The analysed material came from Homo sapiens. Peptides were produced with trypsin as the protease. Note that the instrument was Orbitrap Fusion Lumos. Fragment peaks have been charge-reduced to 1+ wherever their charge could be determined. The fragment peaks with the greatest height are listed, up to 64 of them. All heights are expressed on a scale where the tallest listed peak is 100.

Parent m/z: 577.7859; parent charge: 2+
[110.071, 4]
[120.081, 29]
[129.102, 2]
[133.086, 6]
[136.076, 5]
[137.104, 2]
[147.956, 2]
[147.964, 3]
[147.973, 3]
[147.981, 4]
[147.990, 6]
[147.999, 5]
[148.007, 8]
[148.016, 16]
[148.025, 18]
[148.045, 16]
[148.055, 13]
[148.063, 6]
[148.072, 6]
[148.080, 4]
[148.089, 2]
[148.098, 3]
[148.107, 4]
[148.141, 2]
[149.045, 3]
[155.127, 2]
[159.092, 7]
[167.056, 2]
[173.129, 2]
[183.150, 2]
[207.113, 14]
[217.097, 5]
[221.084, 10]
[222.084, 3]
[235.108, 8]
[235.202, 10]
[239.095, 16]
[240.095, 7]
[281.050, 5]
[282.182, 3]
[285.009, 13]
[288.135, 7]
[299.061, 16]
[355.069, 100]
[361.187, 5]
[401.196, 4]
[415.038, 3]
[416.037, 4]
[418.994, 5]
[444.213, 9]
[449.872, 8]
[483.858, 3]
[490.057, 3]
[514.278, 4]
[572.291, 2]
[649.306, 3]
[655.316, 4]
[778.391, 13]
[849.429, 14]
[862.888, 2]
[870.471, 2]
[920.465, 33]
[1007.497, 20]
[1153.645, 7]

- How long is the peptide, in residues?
  10 residues in total.

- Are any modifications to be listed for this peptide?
  Yes, a heavy SILAC label on K10.

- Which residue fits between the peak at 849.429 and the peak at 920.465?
  A difference of 71.036 is observed; it matches alanine (A), residue mass 71.037.

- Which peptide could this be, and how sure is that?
  FSAATYLMDK[Label:13C(6)15N(2)] - 99%

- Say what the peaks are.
  Imm-F 120.081
Imm-Y 136.076
y1 155.127
a2 207.113
b2-H2O 217.097
b2 235.108
b3-H2O 288.135
y3 401.196
y4 514.278
y6 778.391
y7 849.429
y8 920.465
y9 1007.497

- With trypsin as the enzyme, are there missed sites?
  No site was missed.

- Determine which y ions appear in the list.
  y1, y3, y4, y6, y7, y8 and y9.

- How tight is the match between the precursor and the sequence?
  By calculation the m/z is 577.7857, which means an error of +0.3 ppm.

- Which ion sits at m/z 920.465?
  The m/z 920.465 peak is y8, meaning the last 8 residues (AATYLMDK), charge 1+.